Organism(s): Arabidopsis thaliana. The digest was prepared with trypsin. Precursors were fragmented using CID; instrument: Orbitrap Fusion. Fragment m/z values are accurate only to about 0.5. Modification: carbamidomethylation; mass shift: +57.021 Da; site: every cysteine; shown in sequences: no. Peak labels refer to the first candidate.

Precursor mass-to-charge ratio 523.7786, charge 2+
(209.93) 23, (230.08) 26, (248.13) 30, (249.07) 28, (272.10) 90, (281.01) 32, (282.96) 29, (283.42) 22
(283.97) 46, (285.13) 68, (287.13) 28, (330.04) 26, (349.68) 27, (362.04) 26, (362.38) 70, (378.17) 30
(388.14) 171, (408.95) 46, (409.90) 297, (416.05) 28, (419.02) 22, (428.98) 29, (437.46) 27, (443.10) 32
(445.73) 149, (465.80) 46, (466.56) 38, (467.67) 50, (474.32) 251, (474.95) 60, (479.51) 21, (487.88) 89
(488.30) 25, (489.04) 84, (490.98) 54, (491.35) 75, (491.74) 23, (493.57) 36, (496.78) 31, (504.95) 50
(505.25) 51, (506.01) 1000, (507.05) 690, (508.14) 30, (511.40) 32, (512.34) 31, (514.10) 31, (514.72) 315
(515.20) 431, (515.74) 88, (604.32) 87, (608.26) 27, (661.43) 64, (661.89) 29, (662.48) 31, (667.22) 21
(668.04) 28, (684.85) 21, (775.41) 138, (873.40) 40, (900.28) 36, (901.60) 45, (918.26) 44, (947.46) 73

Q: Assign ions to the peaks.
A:
272.10: b3
388.14: y7^2+
443.10: b5
445.73: y8^2+
474.32: y9^2+ or y4-NH3
491.35: y4
514.72: parent-H2O^2+
604.32: y5
661.43: y6
667.22: b7-H2O
775.41: y7
873.40: y8-NH3
947.46: y9

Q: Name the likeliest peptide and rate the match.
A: VGDNGLESKK (prob. 0.99)

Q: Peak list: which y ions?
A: y4, y5, y6, y7, y8 and y9.

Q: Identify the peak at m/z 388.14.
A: That peak, m/z 388.14, is y7^2+: the last 7 residues (NGLESKK), charge 2+.